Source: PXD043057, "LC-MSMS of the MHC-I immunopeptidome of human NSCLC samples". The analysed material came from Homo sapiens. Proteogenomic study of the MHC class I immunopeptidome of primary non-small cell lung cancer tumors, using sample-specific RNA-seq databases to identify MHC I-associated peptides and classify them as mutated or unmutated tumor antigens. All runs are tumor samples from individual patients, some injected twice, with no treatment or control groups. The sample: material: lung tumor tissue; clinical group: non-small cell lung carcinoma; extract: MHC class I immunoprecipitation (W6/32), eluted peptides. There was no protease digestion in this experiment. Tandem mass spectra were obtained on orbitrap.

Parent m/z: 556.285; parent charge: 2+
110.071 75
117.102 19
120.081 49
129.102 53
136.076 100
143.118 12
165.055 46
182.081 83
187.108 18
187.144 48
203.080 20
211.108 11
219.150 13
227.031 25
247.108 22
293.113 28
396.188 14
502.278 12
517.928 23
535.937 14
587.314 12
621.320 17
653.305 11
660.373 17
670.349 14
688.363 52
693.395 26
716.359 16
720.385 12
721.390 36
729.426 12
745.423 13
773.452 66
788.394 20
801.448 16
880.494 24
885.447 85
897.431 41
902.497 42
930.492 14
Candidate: TLSRETIEY, very strong
PTMs: none; Share of listed intensity explained: 42%; Backbone bonds with an ion: 5 of 8; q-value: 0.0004; Protein match: Centrosomal protein of 57 kDa (CEP57, Q86XR8); Neutral mass: 1110.555 Da
Ions assigned: 136.08 = imm(Y); 182.08 = y1; 773.45 = a7; 688.36 = b6; 187.14 = a2; 902.50 = a8; 897.43 = y7; 293.11 = y2-H2O; 801.45 = b7; 930.49 = b8; 670.35 = b6-H2O; 587.31 = b5